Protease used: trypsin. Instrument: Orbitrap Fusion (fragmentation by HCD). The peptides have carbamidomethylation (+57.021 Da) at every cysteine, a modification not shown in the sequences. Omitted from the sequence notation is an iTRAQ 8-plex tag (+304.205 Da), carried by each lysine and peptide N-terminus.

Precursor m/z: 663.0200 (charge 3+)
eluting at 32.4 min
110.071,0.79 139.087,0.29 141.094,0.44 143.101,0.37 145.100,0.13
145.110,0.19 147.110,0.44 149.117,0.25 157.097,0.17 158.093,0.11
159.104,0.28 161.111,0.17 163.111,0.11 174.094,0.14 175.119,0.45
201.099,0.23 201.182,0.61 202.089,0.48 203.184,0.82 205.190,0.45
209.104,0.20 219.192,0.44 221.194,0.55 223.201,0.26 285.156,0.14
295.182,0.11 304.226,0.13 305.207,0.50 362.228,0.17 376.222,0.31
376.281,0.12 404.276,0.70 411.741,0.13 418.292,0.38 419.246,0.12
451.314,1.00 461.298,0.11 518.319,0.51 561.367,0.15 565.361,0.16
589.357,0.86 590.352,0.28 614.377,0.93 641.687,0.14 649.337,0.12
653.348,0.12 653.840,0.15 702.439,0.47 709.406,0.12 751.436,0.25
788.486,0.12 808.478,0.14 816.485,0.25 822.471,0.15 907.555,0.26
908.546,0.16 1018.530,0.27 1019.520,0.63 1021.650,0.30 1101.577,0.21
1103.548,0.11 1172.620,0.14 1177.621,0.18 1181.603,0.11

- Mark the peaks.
  y1 +K = 451.314, y2 +Y = 614.377, y3 +H = 751.436, y3++ = 376.222, y4 +A = 822.471, y4++ = 411.741, b1 +V = 404.276, b2 +N = 518.319, b3 +A = 589.357, b4 +I = 702.439, b5 +N = 816.485, b8-CH4SO = 1101.577, b9-CH4SO = 1172.620, a1 = 376.281, a3 = 561.367, a5 = 788.486, prec-CH4SO+++ = 641.687, imm(H) = 110.071

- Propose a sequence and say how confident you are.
  1. VNAINM(+15.99)SDAHYK (very high, 99%)

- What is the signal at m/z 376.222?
  What appears at m/z 376.222 is y3++, namely the last 3 residues (HYK), charge 2+.

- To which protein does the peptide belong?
  Nebulin isoform 3 (A0A481BBQ7), residues 1501 to 1512; it is shared, with other genes numbering 30.